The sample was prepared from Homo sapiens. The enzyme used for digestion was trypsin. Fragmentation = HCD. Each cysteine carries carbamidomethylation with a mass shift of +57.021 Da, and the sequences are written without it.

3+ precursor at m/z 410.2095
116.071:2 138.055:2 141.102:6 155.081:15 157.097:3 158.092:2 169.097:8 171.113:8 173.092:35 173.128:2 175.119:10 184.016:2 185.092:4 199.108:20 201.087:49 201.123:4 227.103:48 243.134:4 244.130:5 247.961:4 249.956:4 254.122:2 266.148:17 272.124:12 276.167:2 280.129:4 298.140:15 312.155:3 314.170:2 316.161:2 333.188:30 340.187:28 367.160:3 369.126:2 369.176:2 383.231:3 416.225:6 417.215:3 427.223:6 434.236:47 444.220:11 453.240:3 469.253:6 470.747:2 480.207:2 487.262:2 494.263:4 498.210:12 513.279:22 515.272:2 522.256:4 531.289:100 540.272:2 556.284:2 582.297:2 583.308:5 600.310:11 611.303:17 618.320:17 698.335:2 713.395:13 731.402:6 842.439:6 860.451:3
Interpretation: AEAPELSPTGTR - 0.99
Modified residues: none | Calculated mass: 1227.6095 Da | Error: -2.3 ppm | Intensity explained: 85% | Bonds covered: 10 of 11 | Source protein: Protocadherin-12 (PCDH12, Q9NPG4) | Protein positions: 1093-1104 | Precursor neutral mass: 1227.607 Da | Order taken from the database: A1-E2
Interpreted peaks:
- int. AP-CO, 141.102
- int. SP-CO, 157.097
- y1-NH3, 158.092
- int. AP, 169.097
- int. PT-CO, 171.113
- a2, 173.092
- int. LS-CO, 173.128
- y1, 175.119
- int. SP, 185.092
- int. PT, 199.108
- b2, 201.087
- int. LS, 201.123
- int. PE, 227.103
- int. EL, 243.134
- a3, 244.130
- y5++, 266.148
- b3, 272.124
- y2, 276.167
- int. EAP-H2O, 280.129
- int. EAP, 298.140
- y3-NH3, 316.161
- y3, 333.188
- int. PEL, 340.187
- b4, 369.176
- y4-H2O, 416.225
- y4, 434.236
- b5-H2O, 480.207
- y5-H2O, 513.279
- y5, 531.289
- a6, 583.308
- y6-H2O, 600.310
- b6, 611.303
- y6, 618.320
- b7, 698.335
- y7-H2O, 713.395
- y7, 731.402
- y8-H2O, 842.439
- y8, 860.451